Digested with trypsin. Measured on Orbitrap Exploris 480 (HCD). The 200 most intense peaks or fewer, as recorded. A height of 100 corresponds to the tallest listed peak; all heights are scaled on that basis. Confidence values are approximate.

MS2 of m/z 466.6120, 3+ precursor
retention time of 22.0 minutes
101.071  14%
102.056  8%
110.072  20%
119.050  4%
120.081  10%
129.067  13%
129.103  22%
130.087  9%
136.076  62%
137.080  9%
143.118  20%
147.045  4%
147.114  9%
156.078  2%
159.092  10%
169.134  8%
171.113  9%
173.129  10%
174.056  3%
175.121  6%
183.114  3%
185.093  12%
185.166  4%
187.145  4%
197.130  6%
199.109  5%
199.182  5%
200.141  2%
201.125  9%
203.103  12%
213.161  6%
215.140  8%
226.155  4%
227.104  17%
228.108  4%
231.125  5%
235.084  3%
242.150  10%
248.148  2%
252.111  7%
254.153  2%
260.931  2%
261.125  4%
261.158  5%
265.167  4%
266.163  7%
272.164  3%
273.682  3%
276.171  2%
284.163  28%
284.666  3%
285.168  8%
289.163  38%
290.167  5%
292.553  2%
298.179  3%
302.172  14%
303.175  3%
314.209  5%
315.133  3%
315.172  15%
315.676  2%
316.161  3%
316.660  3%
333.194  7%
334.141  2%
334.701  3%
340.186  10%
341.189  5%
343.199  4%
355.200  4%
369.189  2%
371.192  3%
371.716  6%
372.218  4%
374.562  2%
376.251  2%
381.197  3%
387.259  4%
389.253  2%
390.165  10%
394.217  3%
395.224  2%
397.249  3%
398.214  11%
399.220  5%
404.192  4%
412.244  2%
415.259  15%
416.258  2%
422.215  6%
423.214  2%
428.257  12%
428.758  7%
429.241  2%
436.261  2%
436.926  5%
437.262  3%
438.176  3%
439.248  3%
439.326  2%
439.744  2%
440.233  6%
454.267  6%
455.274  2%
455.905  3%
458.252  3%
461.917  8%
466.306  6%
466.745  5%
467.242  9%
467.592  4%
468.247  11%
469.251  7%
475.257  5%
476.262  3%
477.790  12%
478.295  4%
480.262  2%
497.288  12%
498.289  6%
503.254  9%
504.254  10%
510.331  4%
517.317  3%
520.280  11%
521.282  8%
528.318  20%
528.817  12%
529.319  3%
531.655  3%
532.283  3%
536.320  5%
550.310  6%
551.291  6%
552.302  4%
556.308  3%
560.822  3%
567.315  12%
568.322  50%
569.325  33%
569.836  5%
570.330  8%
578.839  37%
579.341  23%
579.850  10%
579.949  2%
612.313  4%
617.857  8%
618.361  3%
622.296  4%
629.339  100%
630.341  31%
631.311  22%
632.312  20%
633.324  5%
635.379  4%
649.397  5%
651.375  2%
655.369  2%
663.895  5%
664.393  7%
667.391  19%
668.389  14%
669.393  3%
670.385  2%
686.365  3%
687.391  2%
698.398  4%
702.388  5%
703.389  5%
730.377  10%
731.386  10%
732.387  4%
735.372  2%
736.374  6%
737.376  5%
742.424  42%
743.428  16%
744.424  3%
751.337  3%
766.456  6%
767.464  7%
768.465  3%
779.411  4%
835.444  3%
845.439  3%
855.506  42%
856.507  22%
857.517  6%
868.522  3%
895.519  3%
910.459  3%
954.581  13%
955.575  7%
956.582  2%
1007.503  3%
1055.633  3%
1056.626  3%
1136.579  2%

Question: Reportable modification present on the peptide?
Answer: No, nothing to report.

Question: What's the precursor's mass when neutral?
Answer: 1396.814 Da, i.e. (m/z − 1.00728) × 3.

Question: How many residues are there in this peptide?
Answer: 13 residues in total.

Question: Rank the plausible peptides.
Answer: AGITTVILPKDNR [0.99]

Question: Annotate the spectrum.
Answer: y(1) 175.12; y(2) 289.16; y(3) 404.19; y(4) 532.28; y(5) 629.34; y(5)++ 315.17; y(6) 742.42; y(6)++ 371.72; y(7) 855.51; y(7)++ 428.26; y(8) 954.58; y(8)++ 477.79; y(9) 1055.63; y(9)++ 528.32; y(10)++ 578.84; y(11)++ 635.38; y(12)++ 663.90; b(2) 129.07; b(3) 242.15; b(4) 343.20; y(5)-NH3 612.31; y(10)-H2O++ 569.84; a(2) 101.07; int. GIT-H2O 254.15; int. GIT 272.16; int. TTV-H2O 284.16; int. TTV 302.17; int. TVI 314.21; int. ITTV 415.26; int. LPKD 454.27; int. TTV-H2O isotope 285.17; y(2) isotope 290.17; int. TTV isotope 303.18; y(5)++ isotope 315.68; y(6)++ isotope 372.22; y(7)++ isotope 428.76; int. LPKD isotope 455.27; y(8)++ isotope 478.30; y(9)++ isotope 528.82; y(9)++ 2nd isotope 529.32; y(10)++ isotope 579.34; y(5) isotope 630.34; y(12)++ isotope 664.39; y(6) isotope 743.43; y(7) isotope 856.51; y(7) 2nd isotope 857.52
Apparently also in the isolation window: YPEIQVVAVNHK [z=3] - y(1) 147.11; b(2) 261.13; b(3) 390.17; y(3) 398.21; y(4) 497.29; b(4) 503.25; y(5) 568.32; b(5) 631.31; y(6) 667.39; b(6) 730.38; y(7) 766.46